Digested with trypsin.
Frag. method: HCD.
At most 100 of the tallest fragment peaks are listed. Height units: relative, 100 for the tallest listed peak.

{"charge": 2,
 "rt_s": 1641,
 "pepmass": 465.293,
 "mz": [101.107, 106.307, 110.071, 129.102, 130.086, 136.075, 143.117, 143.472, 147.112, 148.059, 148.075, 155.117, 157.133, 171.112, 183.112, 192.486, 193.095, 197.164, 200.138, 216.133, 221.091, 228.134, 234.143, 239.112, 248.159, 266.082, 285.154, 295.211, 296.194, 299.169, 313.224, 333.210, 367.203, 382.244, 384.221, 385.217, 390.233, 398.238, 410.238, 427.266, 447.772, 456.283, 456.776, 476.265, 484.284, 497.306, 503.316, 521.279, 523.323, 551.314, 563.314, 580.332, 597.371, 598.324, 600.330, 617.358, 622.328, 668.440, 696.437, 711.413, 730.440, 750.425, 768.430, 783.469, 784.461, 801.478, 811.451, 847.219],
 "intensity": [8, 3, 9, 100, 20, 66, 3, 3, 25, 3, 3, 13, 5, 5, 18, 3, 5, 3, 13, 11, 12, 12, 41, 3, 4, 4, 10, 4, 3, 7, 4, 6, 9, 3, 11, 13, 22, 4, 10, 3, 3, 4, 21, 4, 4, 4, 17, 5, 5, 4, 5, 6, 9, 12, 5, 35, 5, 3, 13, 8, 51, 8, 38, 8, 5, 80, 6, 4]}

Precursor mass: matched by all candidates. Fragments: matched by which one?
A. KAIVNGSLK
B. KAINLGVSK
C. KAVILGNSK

B, peptide KAINLGVSK. Counting the matched b and y ions gives 7 for A, 14 for B and 7 for C.

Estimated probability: 99%
Fragment ions: y1 147.112; y2 234.143; y3 333.210; y4 390.233; y5 503.316; y6 617.358; y7 730.440; y8 801.478; b2 200.138; b3 313.224; b4 427.266; b6 597.371; b7 696.437; b8 783.469; y1-18 129.102; y1-17 130.086; y2-18 216.133; y6-17 600.330; b2-17 183.112; b3-18 295.211; b3-17 296.194; b4-17 410.238; b5-17 523.323; a1 101.107; a7 668.440; prec-18^2 456.283; prec-17^2 456.776; LG-28 internal 143.117; LG internal 171.112; IN internal 228.134; NLG internal 285.154; AIN internal 299.169; NLGV internal 384.221; INLG internal 398.238
Apparently also in the isolation window: YGLNVHTK/2 at m/z 466.25, with b2 221.091; y2 248.159; y3 385.217; y4 484.284; y5 598.324; y6 711.413; y7 768.430